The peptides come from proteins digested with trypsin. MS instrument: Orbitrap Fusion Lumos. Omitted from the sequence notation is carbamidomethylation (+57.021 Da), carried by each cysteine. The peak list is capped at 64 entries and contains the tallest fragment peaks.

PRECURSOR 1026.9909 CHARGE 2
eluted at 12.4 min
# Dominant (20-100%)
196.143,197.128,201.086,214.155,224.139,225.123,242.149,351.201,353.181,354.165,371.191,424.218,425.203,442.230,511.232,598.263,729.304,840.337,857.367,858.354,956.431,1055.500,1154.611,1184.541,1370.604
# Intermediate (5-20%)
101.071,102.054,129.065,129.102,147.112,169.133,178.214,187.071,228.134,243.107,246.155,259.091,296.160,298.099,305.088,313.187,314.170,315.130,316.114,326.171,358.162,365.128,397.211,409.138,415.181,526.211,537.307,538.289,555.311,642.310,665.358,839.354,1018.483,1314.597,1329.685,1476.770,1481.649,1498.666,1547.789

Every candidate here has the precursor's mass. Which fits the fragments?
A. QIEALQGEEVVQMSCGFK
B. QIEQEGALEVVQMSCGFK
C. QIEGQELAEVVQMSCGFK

Best fit: A

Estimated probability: 0.99
Annotation: 101.071: a1, 102.054: immonium E, 129.102: y1-H2O, 147.112: y1, 187.071: internal GE, 201.086: internal EA, 214.155: a2, 224.139: b2-H2O, 225.123: b2-NH3, 228.134: internal VQ, 242.149: b2, 259.091: internal EE, 296.160: internal IEA-H2O, 305.088: internal SCG, 313.187: internal ALQ, 314.170: internal IEA, 315.130: internal QGE, 316.114: internal GEE, 351.201: y3, 353.181: b3-H2O, 354.165: b3-NH3, 358.162: internal EEV, 365.128: internal CGF, 371.191: b3, 415.181: internal GEEV, 424.218: b4-H2O, 425.203: b4-NH3, 442.230: b4, 511.232: y4, 537.307: b5-H2O, 538.289: b5-NH3, 555.311: b5, 598.263: y5, 665.358: b6-H2O, 729.304: y6, 839.354: y7-H2O, 840.337: y7-NH3, 857.367: y7, 956.431: y8, 1018.483: p-NH3^2+, 1055.500: y9, 1184.541: y10, 1370.604: y12, 1481.649: y13-NH3, 1498.666: y13